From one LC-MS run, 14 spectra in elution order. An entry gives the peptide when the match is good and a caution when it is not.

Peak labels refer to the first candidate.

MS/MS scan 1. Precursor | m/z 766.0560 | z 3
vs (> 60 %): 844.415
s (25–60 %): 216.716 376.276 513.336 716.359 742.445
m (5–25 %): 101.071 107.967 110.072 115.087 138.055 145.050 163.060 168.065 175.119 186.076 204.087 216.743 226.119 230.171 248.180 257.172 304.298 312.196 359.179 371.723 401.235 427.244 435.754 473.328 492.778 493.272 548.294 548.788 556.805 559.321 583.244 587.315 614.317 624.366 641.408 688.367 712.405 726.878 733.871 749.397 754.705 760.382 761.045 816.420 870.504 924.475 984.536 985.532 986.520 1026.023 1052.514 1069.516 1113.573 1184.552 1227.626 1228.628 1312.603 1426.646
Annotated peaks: 376.28 [y1 +K[TMT6plex]], 513.34 [y2 +H], 257.17 [y2++], 742.45 [y4 +TQ], 371.72 [y4++], 870.50 [y5 +Q], 435.75 [y5++], 984.54 [y6 +N], 492.78 [y6++], 556.81 [y7++ +Q], 1227.63 [y8 +N[Deamidated]], 614.32 [y8++], 726.88 [y10++ +PQ], 401.24 [b2 +[TMT6plex]-GN], 587.32 [b3 +W], 716.36 [b4 +E], 844.42 [b5 +Q], 1069.52 [b7 +PQ], 1184.55 [b8 +N[Deamidated]], 1312.60 [b9 +Q], 1426.65 [b10 +N], 624.37 [y3-NH3], 427.24 [y5-NH3++], 548.29 [y7-NH3++], 1052.51 [b7-NH3], 559.32 [a3], 816.42 [a5], 760.38 [precursor-NH3+++], 226.12 [int. QP], 583.24 [int. PQN[Deamidated]QN], 101.07 [Imm-Q], 110.07 [Imm-H], 230.17 [intact tag], 1228.63 [y8 isotope]
Candidate sequences:
- [TMT6plex]-GNWEQPQN[Deamidated]QNQTQHK[TMT6plex] (prob. 0.95)

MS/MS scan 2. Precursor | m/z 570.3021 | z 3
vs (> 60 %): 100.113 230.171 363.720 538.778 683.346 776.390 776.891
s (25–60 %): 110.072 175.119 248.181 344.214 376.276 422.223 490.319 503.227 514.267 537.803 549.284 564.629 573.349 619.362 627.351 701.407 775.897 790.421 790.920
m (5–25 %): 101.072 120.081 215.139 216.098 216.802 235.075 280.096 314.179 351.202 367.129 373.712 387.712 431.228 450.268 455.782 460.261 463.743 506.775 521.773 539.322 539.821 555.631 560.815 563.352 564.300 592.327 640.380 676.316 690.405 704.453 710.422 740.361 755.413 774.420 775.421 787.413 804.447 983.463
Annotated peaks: 376.28 [y1 +K[TMT6plex]], 704.45 [y5], 521.77 [y8++ +NSD[Cation:Na]], 683.35 [y11++ +PPE], 344.21 [b1 +[TMT6plex]-N], 564.30 [precursor-H2O+++], 564.63 [precursor-NH3+++], 230.17 [intact tag]
Candidate sequences:
- [TMT6plex]-NPPENSDIGTGK[TMT6plex] and a sodium ion in place of a proton (+21.982 Da), position not fixed by the fragments (prob. 0.30)

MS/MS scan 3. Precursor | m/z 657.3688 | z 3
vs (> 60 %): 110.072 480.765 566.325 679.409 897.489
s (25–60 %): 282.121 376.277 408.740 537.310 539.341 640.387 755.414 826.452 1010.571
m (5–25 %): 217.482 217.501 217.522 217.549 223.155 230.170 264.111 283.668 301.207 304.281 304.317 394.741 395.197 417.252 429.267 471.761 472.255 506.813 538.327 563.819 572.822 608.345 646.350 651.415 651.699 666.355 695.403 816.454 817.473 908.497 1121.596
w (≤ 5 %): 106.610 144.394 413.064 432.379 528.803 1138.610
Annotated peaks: -
Candidate sequences: unassigned

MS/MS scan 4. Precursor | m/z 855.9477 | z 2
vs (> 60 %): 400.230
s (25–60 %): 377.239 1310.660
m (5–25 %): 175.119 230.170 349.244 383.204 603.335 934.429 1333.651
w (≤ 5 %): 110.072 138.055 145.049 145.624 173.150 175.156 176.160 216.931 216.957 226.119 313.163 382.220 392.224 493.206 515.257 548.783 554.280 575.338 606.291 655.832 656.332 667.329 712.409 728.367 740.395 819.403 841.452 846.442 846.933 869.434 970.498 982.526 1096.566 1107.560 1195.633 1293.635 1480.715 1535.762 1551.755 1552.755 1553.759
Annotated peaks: 175.12 [y1 +R], 400.23 [y3 +PQ], 515.26 [y4 +D], 728.37 [y6 +NV], 841.45 [y7 +L], 970.50 [y8 +E], 1107.56 [y9 +H], 554.28 [y9++], 1333.65 [y11 +PE], 667.33 [y11++], 377.24 [b1 +[TMT6plex]-F], 603.34 [b3 +PE], 740.40 [b4 +H], 869.43 [b5 +E], 982.53 [b6 +L], 1096.57 [b7 +N], 548.78 [b7++], 1195.63 [b8 +V], 1310.66 [b9 +D], 655.83 [b9++], 1535.76 [b11 +PQ], 382.22 [y3-H2O], 383.20 [y3-NH3], 1293.64 [b9-NH3], 349.24 [a1], 575.34 [a3], 846.44 [precursor-H2O++], 846.93 [precursor-NH3++], 226.12 [int. PQ], 493.21 [int. PEHE], 606.29 [int. PEHEL], 110.07 [Imm-H], 230.17 [intact tag], 656.33 [b9++ isotope]
Candidate sequences:
- [TMT6plex]-FPEHELNVDPQR via the M+1 peak (prob. 0.99)

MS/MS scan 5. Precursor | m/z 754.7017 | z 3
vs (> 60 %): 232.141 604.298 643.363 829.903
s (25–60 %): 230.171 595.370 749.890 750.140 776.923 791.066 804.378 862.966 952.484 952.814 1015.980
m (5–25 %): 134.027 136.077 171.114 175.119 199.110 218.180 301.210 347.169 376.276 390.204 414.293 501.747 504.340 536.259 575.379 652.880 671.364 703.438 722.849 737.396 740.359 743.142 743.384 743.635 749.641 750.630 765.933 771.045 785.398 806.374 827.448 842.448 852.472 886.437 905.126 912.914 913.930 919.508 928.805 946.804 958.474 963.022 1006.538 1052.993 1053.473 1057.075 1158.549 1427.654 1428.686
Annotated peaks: 175.12 [y1 +R], 232.14 [y2 +G], 347.17 [y3 +N[Deamidated]], 829.90 [y14++], 390.20 [b1 +[TMT6plex]-C[Carbamidomethyl]], 604.30 [b3 +VD], 958.47 [b14++], 1015.98 [b15++ +N[Deamidated]], 842.45 [b5-NH3], 136.08 [Imm-Y], 230.17 [intact tag]
Candidate sequences:
- [TMT6plex]-C[Carbamidomethyl]VDVRPGYC[Carbamidomethyl]YTTLTN[Deamidated]GR (prob. 0.50)

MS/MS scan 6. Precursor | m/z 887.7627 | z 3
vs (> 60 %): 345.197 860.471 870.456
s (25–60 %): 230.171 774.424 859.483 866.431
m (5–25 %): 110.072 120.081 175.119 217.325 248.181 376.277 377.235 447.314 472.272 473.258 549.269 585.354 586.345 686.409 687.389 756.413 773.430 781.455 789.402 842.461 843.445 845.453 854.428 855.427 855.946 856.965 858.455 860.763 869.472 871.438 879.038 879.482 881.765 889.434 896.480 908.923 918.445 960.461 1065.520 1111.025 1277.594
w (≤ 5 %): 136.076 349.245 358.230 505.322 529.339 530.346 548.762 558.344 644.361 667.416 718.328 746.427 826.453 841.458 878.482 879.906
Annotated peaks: 376.28 [y1 +K[TMT6plex]], 447.31 [y2 +A], 845.45 [y5 +NHM[Oxidation]], 549.27 [y7++ +HN[Deamidated]], 789.40 [b5], 918.45 [b6 +E], 1065.52 [b7 +F], 1277.59 [b9 +PD], 908.92 [b14++], 667.42 [y4-CH4SO], 781.46 [y5-CH4SO], 896.48 [y6-CH4SO], 349.25 [a1], 866.43 [precursor-CH4SO+++], 881.77 [precursor-H2O+++], 110.07 [Imm-H], 120.08 [Imm-F], 230.17 [intact tag]
Candidate sequences:
- [TMT6plex]-FPAEDEFPDLSSHN[Deamidated]NHM[Oxidation]AK[TMT6plex] (prob. 0.90)

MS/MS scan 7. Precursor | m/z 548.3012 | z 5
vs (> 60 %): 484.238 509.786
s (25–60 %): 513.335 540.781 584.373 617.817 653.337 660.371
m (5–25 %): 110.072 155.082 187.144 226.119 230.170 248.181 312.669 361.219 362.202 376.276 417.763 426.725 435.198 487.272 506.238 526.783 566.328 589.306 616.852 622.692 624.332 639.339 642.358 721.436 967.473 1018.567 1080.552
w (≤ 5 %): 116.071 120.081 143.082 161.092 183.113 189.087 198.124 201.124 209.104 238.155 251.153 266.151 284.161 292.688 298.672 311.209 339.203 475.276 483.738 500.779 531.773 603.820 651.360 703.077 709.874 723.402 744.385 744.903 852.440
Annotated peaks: 376.28 [y1 +K[TMT6plex]], 513.34 [y2 +H], 584.37 [y3 +A], 292.69 [y3++], 721.44 [y4 +H], 361.22 [y4++], 417.76 [y5++ +L], 475.28 [y6++ +D], 1018.57 [y7 +S[Dehydrated]], 509.79 [y7++], 566.33 [y8++ +L], 616.85 [y9++ +T], 660.37 [y10++ +S], 487.27 [b3 +[TMT6plex]-AAD], 624.33 [b4 +H], 312.67 [b4++], 723.40 [b5 +V], 362.20 [b5++], 852.44 [b6 +E], 426.73 [b6++], 967.47 [b7 +D], 484.24 [b7++], 1080.55 [b8 +L], 540.78 [b8++], 589.31 [b9++ +P], 617.82 [b10++ +G], 653.34 [b11++ +A], 709.87 [b12++ +L], 500.78 [y7-H2O++], 651.36 [y10-H2O++], 531.77 [b8-H2O++], 744.39 [b13-H2O++], 155.08 [int. PG], 161.09 [int. ST-CO], 183.11 [int. LS[Dehydrated]], 189.09 [int. ST], 201.12 [int. LS], 209.10 [int. HA], 226.12 [int. PGA], 251.15 [int. LH], 266.15 [int. TLS[Dehydrated]-H2O], 284.16 [int. TLS[Dehydrated]], 339.20 [int. LPGA], 435.20 [int. S[Dehydrated]DLH], 110.07 [Imm-H], 230.17 [intact tag]
Candidate sequences:
- [TMT6plex]-AADHVEDLPGALSTLS[Dehydrated]DLHAHK[TMT6plex] (prob. 0.75)
- [TMT6plex]-AADHVEDLPGALSTLSD[Dehydrated]LHAHK[TMT6plex] (prob. 0.10)
Too few site-determining ions to place the modification firmly.

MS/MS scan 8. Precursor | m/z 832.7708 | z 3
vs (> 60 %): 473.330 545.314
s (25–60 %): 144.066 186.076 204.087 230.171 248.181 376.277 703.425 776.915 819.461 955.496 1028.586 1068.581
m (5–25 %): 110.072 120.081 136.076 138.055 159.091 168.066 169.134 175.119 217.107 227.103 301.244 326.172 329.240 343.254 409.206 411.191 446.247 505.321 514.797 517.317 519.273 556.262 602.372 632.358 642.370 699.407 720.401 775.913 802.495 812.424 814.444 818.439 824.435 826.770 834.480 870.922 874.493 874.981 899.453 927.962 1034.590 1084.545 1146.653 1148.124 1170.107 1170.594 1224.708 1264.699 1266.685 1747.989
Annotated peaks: 376.28 [y1 +K[TMT6plex]], 505.32 [y2 +E], 642.37 [y3 +H], 699.41 [y4 +G], 870.92 [y14++], 1084.55 [y17++ +WQL], 329.24 [b1 +[TMT6plex]-V], 301.24 [a1], 826.77 [precursor-H2O+++], 110.07 [Imm-H], 120.08 [Imm-F], 159.09 [Imm-W], 230.17 [intact tag]
Candidate sequences:
- [TMT6plex]-VWQLGSSSPNFTLEGHEK[TMT6plex], carrying a sodium ion in place of a proton (+21.982 Da) at an undetermined site (prob. 0.40)

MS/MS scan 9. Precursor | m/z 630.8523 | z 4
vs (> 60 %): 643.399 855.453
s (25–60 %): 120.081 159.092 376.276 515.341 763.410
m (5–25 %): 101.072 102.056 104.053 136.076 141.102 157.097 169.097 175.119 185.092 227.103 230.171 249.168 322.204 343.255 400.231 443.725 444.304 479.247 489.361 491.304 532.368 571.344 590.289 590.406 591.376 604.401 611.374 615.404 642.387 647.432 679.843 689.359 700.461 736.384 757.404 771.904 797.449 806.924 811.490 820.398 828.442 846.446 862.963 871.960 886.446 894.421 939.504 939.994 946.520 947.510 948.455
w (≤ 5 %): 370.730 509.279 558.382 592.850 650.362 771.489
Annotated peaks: 376.28 [y1 +K[TMT6plex]], 489.36 [y2 +I], 590.41 [y3 +T], 647.43 [y4 +G], 650.36 [y10++], 763.41 [y12++ +PE], 806.92 [y13++ +S], 855.45 [y14++ +P], 939.50 [y16++ +PA], 343.26 [b1 +[TMT6plex]-L], 444.30 [b2 +T], 515.34 [b3 +A], 643.40 [b4 +Q], 811.49 [b6 +PA], 846.45 [y14-H2O++], 615.40 [a4], 141.10 [int. PA-CO], 157.10 [int. PS-CO], 169.10 [int. PA], 185.09 [int. PS], 227.10 [int. PE], 101.07 [Imm-Q], 102.06 [Imm-E], 104.05 [Imm-M], 230.17 [intact tag]
Candidate sequences:
- [TMT6plex]-LTAQPAPSPEDLALSMGTIK[TMT6plex] with a sodium ion in place of a proton (+21.982 Da) (unlocalised) (prob. 0.90)

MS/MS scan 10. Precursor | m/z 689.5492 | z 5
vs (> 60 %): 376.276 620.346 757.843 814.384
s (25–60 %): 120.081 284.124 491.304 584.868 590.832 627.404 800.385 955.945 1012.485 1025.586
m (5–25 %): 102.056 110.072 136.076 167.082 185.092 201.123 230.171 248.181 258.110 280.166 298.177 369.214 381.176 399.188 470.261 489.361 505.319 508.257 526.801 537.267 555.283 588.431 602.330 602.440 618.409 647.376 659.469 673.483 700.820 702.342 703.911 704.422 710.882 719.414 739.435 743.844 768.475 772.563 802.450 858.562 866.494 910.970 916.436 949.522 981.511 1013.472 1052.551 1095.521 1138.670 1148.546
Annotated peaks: 376.28 [y1 +K[TMT6plex]], 491.30 [y2 +D], 620.35 [y3 +E], 719.41 [y4 +V], 981.51 [y6 +DF], 1052.55 [y7 +A], 710.88 [y11++], 1148.55 [b8], 700.82 [b10++ +HD], 757.84 [b11++ +N], 814.38 [b12++ +I], 955.95 [b15++ +PAD], 1012.49 [b16++ +L], 602.33 [y3-H2O], 1095.52 [b18-H2O++], 167.08 [int. PS-H2O], 185.09 [int. PS], 201.12 [int. SI], 258.11 [int. AAD], 280.17 [int. LPS-H2O], 284.12 [int. PAD], 298.18 [int. LPS], 369.21 [int. PSIA], 102.06 [Imm-E], 110.07 [Imm-H], 120.08 [Imm-F], 230.17 [intact tag]
Candidate sequences:
- [TMT6plex]-SQC[Carbamidomethyl]LAETEHDNIPADLPSIAADFVEDK[TMT6plex] (prob. 0.75)

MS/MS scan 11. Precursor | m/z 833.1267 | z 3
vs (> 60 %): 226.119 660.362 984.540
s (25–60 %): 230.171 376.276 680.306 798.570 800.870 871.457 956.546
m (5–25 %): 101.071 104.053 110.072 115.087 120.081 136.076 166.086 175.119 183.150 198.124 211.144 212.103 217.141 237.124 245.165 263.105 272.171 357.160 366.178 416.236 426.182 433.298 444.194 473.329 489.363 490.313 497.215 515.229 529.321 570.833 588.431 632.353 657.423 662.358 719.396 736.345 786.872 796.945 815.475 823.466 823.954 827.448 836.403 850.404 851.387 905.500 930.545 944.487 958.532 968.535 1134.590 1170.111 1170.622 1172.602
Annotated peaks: 376.28 [y1 +K[TMT6plex]], 489.36 [y2 +I], 588.43 [y3 +V], 798.57 [y5 +PI], 796.95 [y11++], 905.50 [b6], 736.35 [b10++], 800.87 [b11++ +E], 850.40 [b12++ +V], 719.40 [y10-H2O++], 827.45 [precursor-NH3+++], 515.23 [int. TFEH], 104.05 [Imm-M], 110.07 [Imm-H], 120.08 [Imm-F], 230.17 [intact tag]
Candidate sequences:
- [TMT6plex]-ANITFEHMFEEVPIVIK[TMT6plex] with a sodium ion in place of a proton (+21.982 Da); the site is not settled (prob. 0.40)

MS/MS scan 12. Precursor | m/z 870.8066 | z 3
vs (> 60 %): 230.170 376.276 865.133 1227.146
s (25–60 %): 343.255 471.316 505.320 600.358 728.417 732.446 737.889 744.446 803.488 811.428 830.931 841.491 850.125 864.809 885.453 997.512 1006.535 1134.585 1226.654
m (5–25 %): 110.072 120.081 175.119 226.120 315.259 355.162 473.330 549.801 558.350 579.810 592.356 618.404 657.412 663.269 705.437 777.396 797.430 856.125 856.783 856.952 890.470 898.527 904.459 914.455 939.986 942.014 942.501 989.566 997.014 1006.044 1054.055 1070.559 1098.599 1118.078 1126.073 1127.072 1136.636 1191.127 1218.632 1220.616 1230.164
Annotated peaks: 376.28 [y1 +K[TMT6plex]], 505.32 [y2 +E], 618.40 [y3 +L], 732.45 [y4 +N], 803.49 [y5 +A], 989.57 [y6 +W], 1136.64 [y7 +F], 856.95 [y12++], 885.45 [y13++ +G], 942.01 [y14++ +L], 1006.04 [y15++ +Q], 1070.56 [y16++ +E], 1134.59 [y17++ +Q], 343.26 [b1 +[TMT6plex]-L], 471.32 [b2 +Q], 600.36 [b3 +E], 728.42 [b4 +Q], 841.49 [b5 +L], 898.53 [b6 +G], 997.01 [y15-H2O++], 997.51 [y15-NH3++], 1126.07 [y17-NH3++], 315.26 [a1], 864.81 [precursor-H2O+++], 865.13 [precursor-NH3+++], 120.08 [Imm-F], 230.17 [intact tag]
Candidate sequences:
- [TMT6plex]-LQEQLGPVTQEFWANLEK[TMT6plex] and a sodium ion in place of a proton (+21.982 Da), position not fixed by the fragments (prob. 0.90)

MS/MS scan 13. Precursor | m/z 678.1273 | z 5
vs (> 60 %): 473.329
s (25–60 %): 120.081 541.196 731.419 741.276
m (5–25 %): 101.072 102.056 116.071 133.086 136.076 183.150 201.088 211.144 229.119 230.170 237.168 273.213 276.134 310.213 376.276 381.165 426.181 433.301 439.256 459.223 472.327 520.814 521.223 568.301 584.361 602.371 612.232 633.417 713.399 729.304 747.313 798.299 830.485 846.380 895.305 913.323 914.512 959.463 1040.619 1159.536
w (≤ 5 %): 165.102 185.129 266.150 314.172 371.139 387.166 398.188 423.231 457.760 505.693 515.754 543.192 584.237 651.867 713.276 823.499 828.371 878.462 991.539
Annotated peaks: 376.28 [y1 +K[TMT6plex]], 473.33 [y2 +P], 237.17 [y2++], 602.37 [y3 +E], 731.42 [y4 +E], 830.49 [y5 +V], 1040.62 [y7 +PL], 520.81 [y7++], 381.17 [b1 +[TMT6plex]-C[Trioxidation]], 541.20 [b2 +C[Carbamidomethyl]], 612.23 [b3 +A], 741.28 [b4 +E], 798.30 [b5 +G], 913.32 [b6 +D], 584.36 [y3-H2O], 713.40 [y4-H2O], 584.24 [a3], 713.28 [a4], 183.15 [int. PL-CO], 185.13 [int. LA], 201.09 [int. AE], 211.14 [int. PL], 229.12 [int. VE], 266.15 [int. PPA], 276.13 [int. FQ], 310.21 [int. PLV], 314.17 [int. LAE], 426.18 [int. PPAC[Carbamidomethyl]], 439.26 [int. PLVE], 568.30 [int. PLVEE], 101.07 [Imm-Q], 102.06 [Imm-E], 120.08 [Imm-F], 136.08 [Imm-Y], 230.17 [intact tag]
Candidate sequences:
- [TMT6plex]-C[Trioxidation]C[Carbamidomethyl]AEGDPPAC[Carbamidomethyl]YGTVLAEFQPLVEEPK[TMT6plex] (prob. 0.40)

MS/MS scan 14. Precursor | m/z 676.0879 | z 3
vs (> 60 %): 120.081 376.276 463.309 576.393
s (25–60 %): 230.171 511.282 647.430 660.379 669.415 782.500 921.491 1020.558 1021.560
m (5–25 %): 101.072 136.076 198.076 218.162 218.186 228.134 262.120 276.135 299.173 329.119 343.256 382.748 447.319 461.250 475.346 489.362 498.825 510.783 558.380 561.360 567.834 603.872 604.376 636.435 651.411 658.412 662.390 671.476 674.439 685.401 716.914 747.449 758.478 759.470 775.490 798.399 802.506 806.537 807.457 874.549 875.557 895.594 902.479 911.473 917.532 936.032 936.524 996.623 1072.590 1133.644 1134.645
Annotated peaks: 376.28 [y1 +K[TMT6plex]], 475.35 [y2 +V], 558.38 [y3 +T[Dehydrated]], 671.48 [y4 +L], 802.51 [y5 +M], 917.53 [y6 +D], 343.26 [b1 +[TMT6plex]-I], 669.42 [b5], 782.50 [b6 +I], 895.59 [b7 +L], 996.62 [b8 +T], 651.41 [b5-H2O], 230.17 [intact tag]
Candidate sequences:
- [TMT6plex]-IPAGTILTLDMLT[Dehydrated]VK[TMT6plex] (prob. 0.70)
- [TMT6plex]-IPAGTILTLD[Dehydrated]MLTVK[TMT6plex] (prob. 0.05)
Too few site-determining ions to place the modification firmly.

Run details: The sample comes from Rattus norvegicus. Proteins were cut into peptides with trypsin. Mass spectrometer: Q Exactive HF. Fragmentation method: HCD.